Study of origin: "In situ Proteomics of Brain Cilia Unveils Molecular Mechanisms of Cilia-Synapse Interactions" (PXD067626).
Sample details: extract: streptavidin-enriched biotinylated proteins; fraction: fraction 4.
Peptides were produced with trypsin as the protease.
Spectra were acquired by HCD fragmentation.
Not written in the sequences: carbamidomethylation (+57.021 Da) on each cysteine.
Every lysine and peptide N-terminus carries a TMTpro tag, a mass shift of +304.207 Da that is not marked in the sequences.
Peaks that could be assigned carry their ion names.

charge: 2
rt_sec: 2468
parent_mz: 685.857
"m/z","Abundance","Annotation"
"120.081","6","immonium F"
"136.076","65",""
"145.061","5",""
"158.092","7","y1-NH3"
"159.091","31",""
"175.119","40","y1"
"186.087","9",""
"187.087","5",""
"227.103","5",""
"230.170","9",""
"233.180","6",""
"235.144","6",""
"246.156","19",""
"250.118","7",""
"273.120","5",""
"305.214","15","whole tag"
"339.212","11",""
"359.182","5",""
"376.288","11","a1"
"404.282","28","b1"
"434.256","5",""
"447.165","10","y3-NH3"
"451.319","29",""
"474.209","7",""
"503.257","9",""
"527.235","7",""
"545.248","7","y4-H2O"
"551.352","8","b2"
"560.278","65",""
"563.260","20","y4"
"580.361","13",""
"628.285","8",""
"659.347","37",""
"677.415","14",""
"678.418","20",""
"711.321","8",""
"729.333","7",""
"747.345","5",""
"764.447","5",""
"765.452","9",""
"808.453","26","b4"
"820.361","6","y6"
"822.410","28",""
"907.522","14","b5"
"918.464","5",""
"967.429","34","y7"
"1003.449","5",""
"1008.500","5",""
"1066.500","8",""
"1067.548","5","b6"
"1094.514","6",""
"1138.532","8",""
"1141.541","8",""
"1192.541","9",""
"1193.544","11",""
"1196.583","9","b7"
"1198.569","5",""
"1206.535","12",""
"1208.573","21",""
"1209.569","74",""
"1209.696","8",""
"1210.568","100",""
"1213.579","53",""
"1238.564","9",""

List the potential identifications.
1) VFQEVCER (high)

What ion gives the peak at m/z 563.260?
The annotation at m/z 563.260 is y4, which stands for the last 4 residues (VCER), charge 1+.

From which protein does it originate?
Rho family-interacting cell polarization regulator 1 (Ripor1, Q68FE6), residues 940 to 947.

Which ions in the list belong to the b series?
b1, b2, b4, b5, b6 and b7.